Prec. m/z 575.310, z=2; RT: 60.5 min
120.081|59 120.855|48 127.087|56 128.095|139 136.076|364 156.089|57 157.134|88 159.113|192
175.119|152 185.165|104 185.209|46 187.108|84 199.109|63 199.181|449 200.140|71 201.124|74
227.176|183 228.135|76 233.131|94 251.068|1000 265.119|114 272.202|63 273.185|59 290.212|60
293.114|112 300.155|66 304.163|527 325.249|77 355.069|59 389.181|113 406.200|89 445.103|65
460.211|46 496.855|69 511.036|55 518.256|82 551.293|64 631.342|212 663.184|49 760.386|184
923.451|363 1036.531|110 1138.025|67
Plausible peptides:
1. ILYELVDER (99%)
Modifications: none
Intensity explained: 48%
Order not fixed by the main ion series: V6-D7
Fragment matches:
ion	m/z
y1	175.119
y2	304.163
y4	518.256
y5	631.342
y6	760.386
y7	923.451
y8	1036.531
b2	227.176
a2	199.181
int YE-28	265.119
int YE	293.114
int LYE	406.200
Imm-Y	136.076

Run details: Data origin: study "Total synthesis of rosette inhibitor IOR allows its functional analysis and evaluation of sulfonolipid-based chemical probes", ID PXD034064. Digestion protease: trypsin.